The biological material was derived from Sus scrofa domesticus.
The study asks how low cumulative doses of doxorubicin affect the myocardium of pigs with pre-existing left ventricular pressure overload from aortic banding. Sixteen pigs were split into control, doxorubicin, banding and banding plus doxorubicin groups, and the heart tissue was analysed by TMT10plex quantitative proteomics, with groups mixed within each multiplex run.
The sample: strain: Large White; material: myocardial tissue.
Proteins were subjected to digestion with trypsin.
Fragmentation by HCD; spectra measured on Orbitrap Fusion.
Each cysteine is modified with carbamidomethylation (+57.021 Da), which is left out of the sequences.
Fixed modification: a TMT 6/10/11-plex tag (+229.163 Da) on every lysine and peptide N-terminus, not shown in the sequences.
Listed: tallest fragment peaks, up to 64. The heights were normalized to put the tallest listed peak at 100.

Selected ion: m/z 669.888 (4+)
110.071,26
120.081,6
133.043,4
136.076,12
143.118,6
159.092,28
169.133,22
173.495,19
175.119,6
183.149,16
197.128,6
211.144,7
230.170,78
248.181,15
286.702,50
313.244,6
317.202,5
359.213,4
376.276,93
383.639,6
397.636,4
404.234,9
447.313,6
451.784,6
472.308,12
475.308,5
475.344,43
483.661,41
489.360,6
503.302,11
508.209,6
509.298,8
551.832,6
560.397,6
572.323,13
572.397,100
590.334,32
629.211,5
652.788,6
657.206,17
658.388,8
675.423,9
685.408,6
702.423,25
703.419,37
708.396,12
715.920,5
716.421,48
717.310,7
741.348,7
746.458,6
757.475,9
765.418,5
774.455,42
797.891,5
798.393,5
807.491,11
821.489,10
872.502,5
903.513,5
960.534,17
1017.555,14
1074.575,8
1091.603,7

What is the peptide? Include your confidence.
{"SSVSLAWNKPIYDGGAPVK": "near certain"}

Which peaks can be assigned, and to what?
376.276 y1; 475.344 y2; 572.397 y3; 286.702 y3++; 757.475 y6; 872.502 y7; 317.202 b1; 404.234 b2; 503.302 b3; 590.334 b4; 703.419 b5; 774.455 b6; 960.534 b7; 1074.575 b8; 716.421 b9++; 821.489 b11++; 1017.555 b15++; 572.323 b4-H2O; 685.408 b5-H2O; 475.308 a3; 675.423 a5; 746.458 a6; 169.133 internal-PV-CO; 183.149 internal-PI-CO; 197.128 internal-PV; 211.144 internal-PI; 472.308 internal-NK; 658.388 internal-WNK; 136.076 Y immonium; 159.092 W immonium; 230.170 cleaved tag

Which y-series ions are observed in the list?
y1, y2, y3, y6 and y7.

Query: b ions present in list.
b1, b2, b3, b4, b5, b6, b7, b8, b9, b11 and b15.